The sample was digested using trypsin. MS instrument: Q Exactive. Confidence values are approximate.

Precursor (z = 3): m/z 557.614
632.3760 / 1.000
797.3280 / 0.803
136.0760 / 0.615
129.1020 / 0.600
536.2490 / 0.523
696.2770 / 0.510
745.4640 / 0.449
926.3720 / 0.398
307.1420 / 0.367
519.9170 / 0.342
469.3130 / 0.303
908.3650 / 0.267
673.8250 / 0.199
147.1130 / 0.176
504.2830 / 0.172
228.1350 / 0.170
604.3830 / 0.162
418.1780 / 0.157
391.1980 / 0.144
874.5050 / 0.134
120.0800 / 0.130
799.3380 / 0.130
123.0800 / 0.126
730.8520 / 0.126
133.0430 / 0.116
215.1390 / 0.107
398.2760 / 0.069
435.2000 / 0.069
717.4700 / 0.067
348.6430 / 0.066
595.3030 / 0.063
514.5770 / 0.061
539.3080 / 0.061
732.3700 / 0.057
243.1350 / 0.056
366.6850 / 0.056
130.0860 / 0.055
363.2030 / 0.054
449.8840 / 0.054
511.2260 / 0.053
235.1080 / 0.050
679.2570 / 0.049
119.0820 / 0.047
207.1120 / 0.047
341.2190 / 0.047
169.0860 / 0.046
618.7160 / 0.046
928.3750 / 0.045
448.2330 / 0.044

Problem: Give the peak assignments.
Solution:
y1	147.1130
y2	307.1420
y3	435.2000
y4	536.2490
y5	696.2770
y5++	348.6430
y6	797.3280
y7	926.3720
b4	398.2760
b5	469.3130
b6	632.3760
b7	745.4640
b8	874.5050
y1-H2O	129.1020
y1-NH3	130.0860
y3-NH3	418.1780
y5-NH3	679.2570
y7-H2O	908.3650
y8-H2O++	511.2260
a6	604.3830
a7	717.4700
int AY-CO	207.1120
int LE-CO	215.1390
int GVA	228.1350
int AY	235.1080
int LE	243.1350
int IGVA	341.2190
int GVAY	391.1980
Imm-C(cam)	133.0430
Imm-Y	136.0760

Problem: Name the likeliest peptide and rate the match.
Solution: KIGVAYLETC[Carbamidomethyl]TQC[Carbamidomethyl]K
Estimated probability: 99%
Other candidates: -

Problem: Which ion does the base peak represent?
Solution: m/z 632.3760 corresponds to b6, i.e. the first 6 residues (KIGVAY), charge 1+.